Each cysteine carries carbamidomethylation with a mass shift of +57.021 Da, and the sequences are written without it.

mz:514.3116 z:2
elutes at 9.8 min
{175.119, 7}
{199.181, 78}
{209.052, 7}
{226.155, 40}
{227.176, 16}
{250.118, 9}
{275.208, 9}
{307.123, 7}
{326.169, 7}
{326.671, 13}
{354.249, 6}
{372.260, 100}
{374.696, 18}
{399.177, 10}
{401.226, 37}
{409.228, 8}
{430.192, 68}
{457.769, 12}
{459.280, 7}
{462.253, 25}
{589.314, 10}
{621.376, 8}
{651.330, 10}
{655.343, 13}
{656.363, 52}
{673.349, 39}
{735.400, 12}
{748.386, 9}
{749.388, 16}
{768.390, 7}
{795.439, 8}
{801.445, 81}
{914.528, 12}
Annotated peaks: 275.208: y2 +KK | 372.260: y3 +P | 673.349: y6 +GED | 801.445: y7 +K | 401.226: y7²⁺ | 914.528: y8 +I | 457.769: y8²⁺ | 227.176: b2 +II | 656.363: b6 | 354.249: y3-H2O | 655.343: y6-H2O | 735.400: b7-H2O | 199.181: a2 | 226.155: internal PK | 430.192: internal KGED
Potential peptides:
* IIKGEDPKK, confident
Mods: none | Chemical formula: C46H82N12O14 | Calculated monoisotopic mass: 1026.6073 Da | Error: +1.3 ppm | Cleavages seen: 5 of 8 | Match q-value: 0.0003 | Protein match: Glycerol-3-phosphate dehydrogenase [NAD(P)+] (gpsA, O67555) | Measured neutral mass: 1026.609 Da

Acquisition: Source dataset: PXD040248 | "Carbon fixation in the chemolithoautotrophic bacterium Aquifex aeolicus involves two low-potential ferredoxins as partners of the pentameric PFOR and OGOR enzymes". The sample material stems from Aquifex aeolicus. The sample: strain: VF5; material: cells; medium: SME mineral medium with H2/CO2 and thiosulfate; time: late exponential phase; extract: soluble fraction. Protease for the digest: trypsin. Spectra from Q Exactive, fragmentation method HCD.